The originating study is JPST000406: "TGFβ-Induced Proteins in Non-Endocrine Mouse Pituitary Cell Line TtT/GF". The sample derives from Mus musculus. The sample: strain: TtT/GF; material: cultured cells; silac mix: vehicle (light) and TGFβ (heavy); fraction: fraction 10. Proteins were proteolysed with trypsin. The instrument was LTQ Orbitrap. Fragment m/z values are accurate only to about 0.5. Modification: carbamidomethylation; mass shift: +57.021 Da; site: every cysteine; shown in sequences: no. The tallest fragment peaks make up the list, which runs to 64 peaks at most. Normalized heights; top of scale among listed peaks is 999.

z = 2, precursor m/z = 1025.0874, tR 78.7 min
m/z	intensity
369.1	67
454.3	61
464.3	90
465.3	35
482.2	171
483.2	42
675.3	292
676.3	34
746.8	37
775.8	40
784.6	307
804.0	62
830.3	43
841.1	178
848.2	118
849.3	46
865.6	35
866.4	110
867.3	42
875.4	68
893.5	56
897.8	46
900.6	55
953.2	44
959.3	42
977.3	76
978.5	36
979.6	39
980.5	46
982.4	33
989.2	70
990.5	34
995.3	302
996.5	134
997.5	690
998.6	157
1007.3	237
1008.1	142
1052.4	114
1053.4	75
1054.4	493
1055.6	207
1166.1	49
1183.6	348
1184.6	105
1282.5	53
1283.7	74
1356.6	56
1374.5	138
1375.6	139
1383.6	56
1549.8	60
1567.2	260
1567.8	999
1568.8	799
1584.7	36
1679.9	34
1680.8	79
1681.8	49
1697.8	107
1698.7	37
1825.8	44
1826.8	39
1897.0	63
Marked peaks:
- 675.3: y6
- 900.6: y9 +PGA
- 997.5: y10 +P
- 1054.4: y11 +G
- 1183.6: y12 +E
- 1282.5: y13 +V
- 1383.6: y14 +T
- 1567.8: y16 +PS
- 784.6: y16²⁺
- 1680.8: y17 +L
- 841.1: y17²⁺
- 369.1: b4
- 482.2: b5 +L
- 866.4: b9
- 995.3: b10 +E
- 1052.4: b11 +G
- 1374.5: b15
- 1584.7: b17 +PL
- 1697.8: b18 +L
- 1825.8: b19 +Q
- 1897.0: b20 +A
- 980.5: y10-NH3
- 1549.8: y16-H2O
- 464.3: b5-H2O
- 977.3: b10-H2O
- 1356.6: b15-H2O
- 1679.9: b18-H2O
- 454.3: a5
- 483.2: b5 isotope
- 676.3: y6 isotope
- 867.3: b9 isotope
- 978.5: b10-H2O isotope
- 996.5: b10 isotope
- 998.6: y10 isotope
- 1053.4: b11 isotope
- 1055.6: y11 isotope
- 1184.6: y12 isotope
- 1375.6: b15 isotope
- 1568.8: y16 isotope
- 1681.8: y17 isotope
- 1698.7: b18 isotope
- 1826.8: b19 isotope
Sequence: SPALLPSTVEGPPGAPLLQAK(+6)
Posterior probability: 0.99
Close rivals: none
Modified residues: a heavy SILAC label on K21 | Calculated mass: 2048.1613 Da | Precursor error: -0.5 ppm | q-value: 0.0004